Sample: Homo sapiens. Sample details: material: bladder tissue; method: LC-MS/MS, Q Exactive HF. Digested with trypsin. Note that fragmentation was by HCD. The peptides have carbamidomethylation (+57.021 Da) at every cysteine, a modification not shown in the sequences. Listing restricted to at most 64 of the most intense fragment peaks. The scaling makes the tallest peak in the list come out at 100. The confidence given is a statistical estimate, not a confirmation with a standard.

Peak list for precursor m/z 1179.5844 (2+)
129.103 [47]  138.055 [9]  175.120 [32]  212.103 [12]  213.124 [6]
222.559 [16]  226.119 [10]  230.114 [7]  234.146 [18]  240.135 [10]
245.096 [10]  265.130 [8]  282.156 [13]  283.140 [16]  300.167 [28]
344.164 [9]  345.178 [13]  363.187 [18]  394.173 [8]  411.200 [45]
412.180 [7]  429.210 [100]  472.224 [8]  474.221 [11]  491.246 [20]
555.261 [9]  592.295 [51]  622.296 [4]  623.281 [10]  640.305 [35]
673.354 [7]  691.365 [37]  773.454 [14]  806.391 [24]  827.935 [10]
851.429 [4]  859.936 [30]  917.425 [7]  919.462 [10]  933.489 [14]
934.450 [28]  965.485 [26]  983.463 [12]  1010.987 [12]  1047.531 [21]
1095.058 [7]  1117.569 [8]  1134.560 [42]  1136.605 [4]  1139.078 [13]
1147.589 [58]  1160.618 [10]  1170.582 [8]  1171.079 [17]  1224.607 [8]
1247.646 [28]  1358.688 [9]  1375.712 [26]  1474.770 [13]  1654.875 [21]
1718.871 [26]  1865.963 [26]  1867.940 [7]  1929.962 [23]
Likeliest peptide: GNKEPNPM(ox)VQLSIQDVTQESK (99%)
Formula: C98H164N28O37S
Calculated mass: 2357.1533 Da
Cleavages seen: 15 of 20
Taxon: Homo sapiens
Peak annotations: b4 (429.210) | precursor-CH4SO 2+ (1147.589) | y5 (592.295) | y1-H2O (129.103) | b4-H2O (411.200) | y10 (1134.560) | y6 (691.365) | b6 (640.305) | y15 2+ (859.936) | y8 (934.450) | y11 (1247.646) | b3 (300.167) | y12 (1375.712) | y15 (1718.871) | y17-CH4SO (1865.963) | y17 2+ (965.485) | y7 (806.391) | y17 (1929.962) | y15-CH4SO (1654.875) | y9 (1047.531) | y4 (491.246) | y2 (234.146) | y3 (363.187) | precursor-NH3 2+ (1171.079) | b3-NH3 (283.140) | y17-CH4SO 2+ (933.489) | y3-H2O (345.178) | b3-H2O (282.156) | y13 (1474.770) | b9 (983.463) | int PN (212.103) | y4-NH3 (474.221) | b6-NH3 (623.281) | y15-CH4SO 2+ (827.935) | int PM(ox) (245.096) | b9-CH4SO (919.462) | y12-NH3 (1358.688) | int PNPM(ox)V (555.261) | int PM(ox)V (344.164) | b11 (1224.607) | precursor-H2O 2+ (1170.582) | int PM(ox)VQ (472.224) | b17 (1867.940) | y8-NH3 (917.425) | int TQ (230.114) | b4-NH3 (412.180) | y6-H2O (673.354) | y15-NH3 2+ (851.429) | b6-H2O (622.296)